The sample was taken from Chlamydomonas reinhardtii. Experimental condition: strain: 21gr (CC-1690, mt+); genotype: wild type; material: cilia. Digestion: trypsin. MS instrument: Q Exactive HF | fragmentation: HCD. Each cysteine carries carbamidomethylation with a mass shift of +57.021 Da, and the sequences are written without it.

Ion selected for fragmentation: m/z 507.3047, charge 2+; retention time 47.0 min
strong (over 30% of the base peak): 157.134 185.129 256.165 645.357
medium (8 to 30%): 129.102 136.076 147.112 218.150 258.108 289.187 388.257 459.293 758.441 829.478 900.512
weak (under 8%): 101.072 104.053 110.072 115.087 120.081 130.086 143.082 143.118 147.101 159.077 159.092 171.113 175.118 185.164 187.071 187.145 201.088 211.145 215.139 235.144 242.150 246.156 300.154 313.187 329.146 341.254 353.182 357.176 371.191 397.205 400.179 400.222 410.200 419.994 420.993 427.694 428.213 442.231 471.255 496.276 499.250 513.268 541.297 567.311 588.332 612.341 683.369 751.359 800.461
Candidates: {"LAALGEAVAAK": "99%"}
Modified residues: none
Calculated monoisotopic mass: 1012.5917 Da
Error: +3.1 ppm
Species: Chlamydomonas reinhardtii
Stretches of unproven order: none
Annotated peaks: 147.112 y1, 218.150 y2, 289.187 y3, 388.257 y4, 459.293 y5, 588.332 y6, 645.357 y7, 758.441 y8, 829.478 y9, 900.512 y10, 185.129 b2, 256.165 b3, 129.102 y1-H2O, 130.086 y1-NH3, 157.134 a2, 115.087 int(AA-CO), 143.082 int(AA), 143.118 int(LG-CO), 159.077 int(GE-CO), 171.113 int(LG), 187.071 int(GE), 201.088 int(EA), 242.150 int(ALG), 258.108 int(GEA), 300.154 int(LGE), 313.187 int(AALG), 357.176 int(GEAV), 371.191 int(ALGE)